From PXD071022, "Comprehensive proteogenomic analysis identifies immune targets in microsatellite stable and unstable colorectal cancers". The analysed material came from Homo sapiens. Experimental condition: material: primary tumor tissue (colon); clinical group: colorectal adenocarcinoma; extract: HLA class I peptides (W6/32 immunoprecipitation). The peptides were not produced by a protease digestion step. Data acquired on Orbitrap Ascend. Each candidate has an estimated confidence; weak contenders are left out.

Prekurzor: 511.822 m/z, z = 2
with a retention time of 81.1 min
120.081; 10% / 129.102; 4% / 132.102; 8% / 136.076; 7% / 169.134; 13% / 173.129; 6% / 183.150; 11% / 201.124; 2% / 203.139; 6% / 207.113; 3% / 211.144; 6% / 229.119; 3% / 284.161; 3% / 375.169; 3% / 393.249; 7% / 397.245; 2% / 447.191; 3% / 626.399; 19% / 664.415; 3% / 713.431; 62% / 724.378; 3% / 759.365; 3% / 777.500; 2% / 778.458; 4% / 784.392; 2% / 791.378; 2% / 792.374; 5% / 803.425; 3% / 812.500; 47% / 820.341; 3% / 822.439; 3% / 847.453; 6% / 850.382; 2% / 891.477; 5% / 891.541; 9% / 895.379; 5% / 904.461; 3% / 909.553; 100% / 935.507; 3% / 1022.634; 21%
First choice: LPVSPRLQL - 0.98
Formula: C47H83N13O12
Matched intensity: 70%
Precursor neutral mass: 1021.629 Da
Residues the ladder does not order: P5-Q8
Marked peaks:
132.102	y1
183.150	a2
211.144	b2
284.161	PVS internal
397.245	b4
626.399	y5
713.431	y6
812.500	y7
891.541	b8
909.553	y8
1022.634	prec